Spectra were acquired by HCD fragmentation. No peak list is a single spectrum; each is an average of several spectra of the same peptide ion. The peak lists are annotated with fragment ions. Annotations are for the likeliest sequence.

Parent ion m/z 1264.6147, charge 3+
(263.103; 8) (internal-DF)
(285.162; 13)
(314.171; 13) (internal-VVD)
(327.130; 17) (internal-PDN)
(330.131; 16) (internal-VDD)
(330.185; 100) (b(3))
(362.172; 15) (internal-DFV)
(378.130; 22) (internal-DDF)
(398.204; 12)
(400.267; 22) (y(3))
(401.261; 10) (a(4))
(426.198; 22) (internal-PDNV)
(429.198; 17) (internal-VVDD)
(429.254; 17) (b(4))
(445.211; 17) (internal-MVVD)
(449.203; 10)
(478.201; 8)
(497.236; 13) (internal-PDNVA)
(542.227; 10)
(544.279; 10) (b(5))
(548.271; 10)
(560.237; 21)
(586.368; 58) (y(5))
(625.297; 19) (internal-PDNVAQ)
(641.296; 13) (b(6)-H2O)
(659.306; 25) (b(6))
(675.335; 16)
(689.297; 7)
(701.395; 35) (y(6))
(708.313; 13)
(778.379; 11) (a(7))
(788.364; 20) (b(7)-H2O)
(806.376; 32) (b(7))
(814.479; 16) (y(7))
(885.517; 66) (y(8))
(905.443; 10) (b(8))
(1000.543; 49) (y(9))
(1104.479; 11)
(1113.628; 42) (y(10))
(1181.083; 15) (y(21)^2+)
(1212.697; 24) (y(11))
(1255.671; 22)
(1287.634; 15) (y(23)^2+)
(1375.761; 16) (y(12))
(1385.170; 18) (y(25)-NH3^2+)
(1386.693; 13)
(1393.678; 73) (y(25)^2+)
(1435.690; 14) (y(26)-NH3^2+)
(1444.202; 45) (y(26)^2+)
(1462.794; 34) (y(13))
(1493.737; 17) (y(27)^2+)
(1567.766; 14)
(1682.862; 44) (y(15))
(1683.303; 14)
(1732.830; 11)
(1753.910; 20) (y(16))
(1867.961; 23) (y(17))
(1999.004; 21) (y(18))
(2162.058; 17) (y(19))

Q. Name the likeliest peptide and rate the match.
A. VMVVDDFVTPDNVAQYMNAGYSYVIDAIDSVRPK 0.99

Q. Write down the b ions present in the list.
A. b3, b4, b5, b6, b7 and b8.

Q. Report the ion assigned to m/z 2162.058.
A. m/z 2162.058 is assigned as y(19), that is, the last 19 residues (YMNAGYSYVIDAIDSVRPK), charge 1+.